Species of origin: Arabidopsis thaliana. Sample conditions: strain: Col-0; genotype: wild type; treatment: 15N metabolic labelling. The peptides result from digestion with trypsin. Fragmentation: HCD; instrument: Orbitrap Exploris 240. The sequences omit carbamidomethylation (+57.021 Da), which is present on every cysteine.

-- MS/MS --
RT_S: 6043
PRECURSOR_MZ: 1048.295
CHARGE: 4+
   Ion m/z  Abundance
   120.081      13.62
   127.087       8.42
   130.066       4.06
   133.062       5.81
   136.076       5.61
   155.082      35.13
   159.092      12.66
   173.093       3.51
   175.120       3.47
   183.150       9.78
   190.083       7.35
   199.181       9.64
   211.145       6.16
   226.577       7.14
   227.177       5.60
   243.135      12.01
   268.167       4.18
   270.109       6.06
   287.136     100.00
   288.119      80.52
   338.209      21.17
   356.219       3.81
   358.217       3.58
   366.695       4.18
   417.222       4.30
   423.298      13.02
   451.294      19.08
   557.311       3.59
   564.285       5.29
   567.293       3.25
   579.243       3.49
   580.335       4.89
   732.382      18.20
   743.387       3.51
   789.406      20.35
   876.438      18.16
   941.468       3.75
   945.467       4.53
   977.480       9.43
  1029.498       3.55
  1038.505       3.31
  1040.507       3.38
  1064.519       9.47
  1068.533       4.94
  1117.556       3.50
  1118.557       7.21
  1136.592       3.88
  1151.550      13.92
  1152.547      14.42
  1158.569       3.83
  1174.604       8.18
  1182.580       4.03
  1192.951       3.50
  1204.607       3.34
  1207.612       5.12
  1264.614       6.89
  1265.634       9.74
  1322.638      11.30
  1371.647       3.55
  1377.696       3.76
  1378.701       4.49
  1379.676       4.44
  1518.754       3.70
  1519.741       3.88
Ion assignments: 175.120 y1, 417.222 y4, 564.285 y5, 732.382 y7, 366.695 y7++, 789.406 y8, 876.438 y9, 977.480 y10, 1064.519 y11, 1151.550 y12, 338.209 b3, 451.294 b4, 580.335 b5, 1518.754 y29-H2O++, 423.298 a4, 287.136 int QSA, 356.219 int LIE, 358.217 int PIF, 557.311 int PIFAQ, 743.387 int PIFAQW, 120.081 Imm-F, 136.076 Imm-Y, 159.092 Imm-W, 1152.547 y12 isotope
Leading candidate: (-17.03)-QILIEPIFAQWIQSAHGKTSYGFDVLLSSTSGPAFNAGR
Posterior probability: 90%
Other candidates: none
Molecular formula: C193H289N49O56
Monoisotopic mass: 4189.1273 Da
Explained intensity: 50%
Cleavages seen: 12 of 38
Neutral mass: 4189.151 Da
Residues the ladder does not order: Q1-L3, P6-L27, P33-A34, N36-G38